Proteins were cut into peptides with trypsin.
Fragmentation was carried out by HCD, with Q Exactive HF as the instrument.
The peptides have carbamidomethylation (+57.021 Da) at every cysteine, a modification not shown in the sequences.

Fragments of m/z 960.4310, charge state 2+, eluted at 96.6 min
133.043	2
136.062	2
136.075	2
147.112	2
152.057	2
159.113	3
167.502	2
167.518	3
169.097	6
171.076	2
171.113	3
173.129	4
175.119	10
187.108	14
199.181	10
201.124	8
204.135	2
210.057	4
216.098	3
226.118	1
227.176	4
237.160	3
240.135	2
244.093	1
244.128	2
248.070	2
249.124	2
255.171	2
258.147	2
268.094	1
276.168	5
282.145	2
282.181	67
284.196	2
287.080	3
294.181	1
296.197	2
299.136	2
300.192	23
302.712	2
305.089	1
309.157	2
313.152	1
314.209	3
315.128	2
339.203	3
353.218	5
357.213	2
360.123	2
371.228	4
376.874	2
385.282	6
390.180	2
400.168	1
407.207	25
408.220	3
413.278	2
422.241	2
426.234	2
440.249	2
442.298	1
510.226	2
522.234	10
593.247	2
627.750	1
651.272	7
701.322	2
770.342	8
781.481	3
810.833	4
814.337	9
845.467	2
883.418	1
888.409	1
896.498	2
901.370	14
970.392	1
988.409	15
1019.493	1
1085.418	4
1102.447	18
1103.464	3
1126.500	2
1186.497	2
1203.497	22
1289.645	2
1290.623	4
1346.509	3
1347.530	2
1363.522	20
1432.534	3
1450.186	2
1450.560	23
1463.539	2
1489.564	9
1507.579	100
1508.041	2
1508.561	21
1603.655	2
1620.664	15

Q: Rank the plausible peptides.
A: VSLIGSCTNSSYEDMTR
Certainty: very high, 99%

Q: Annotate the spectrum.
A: 175.119 = y1; 276.168 = y2; 407.207 = y3; 522.234 = y4; 651.272 = y5; 814.337 = y6; 901.370 = y7; 988.409 = y8; 1102.447 = y9; 1203.497 = y10; 1363.522 = y11; 1450.560 = y12; 1507.579 = y13; 1620.664 = y14; 810.833 = y14^2+; 187.108 = b2; 300.192 = b3; 413.278 = b4; 1019.493 = b10; 390.180 = y3-NH3; 970.392 = y8-H2O; 1085.418 = y9-NH3; 593.247 = y10-H2O^2+; 1346.509 = y11-NH3; 1432.534 = y12-H2O; 1489.564 = y13-H2O; 169.097 = b2-H2O; 282.181 = b3-H2O; 159.113 = a2; 385.282 = a4; 171.113 = int(IG); 173.129 = int(SL-CO); 199.181 = int(LI-CO); 201.124 = int(SL); 216.098 = int(TN); 227.176 = int(LI); 240.135 = int(IGS-H2O); 248.070 = int(SC); 258.147 = int(IGS); 284.196 = int(LIG); 287.080 = int(GSC-H2O); 296.197 = int(SLI-H2O); 305.089 = int(GSC); 314.209 = int(SLI); 371.228 = int(SLIG); 133.043 = Imm-C(cam); 136.075 = Imm-Y

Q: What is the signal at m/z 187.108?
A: Peak at m/z 187.108, assigned b2: the first 2 residues (VS), charge 1+.

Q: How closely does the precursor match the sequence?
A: Referenced to the computed m/z of 960.4273, the error is +3.8 ppm.

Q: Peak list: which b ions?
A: b2, b3, b4 and b10.

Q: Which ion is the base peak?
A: Ion: y13. m/z: 1507.579. Corresponds to the last 13 residues (GSCTNSSYEDMTR), charge 1+.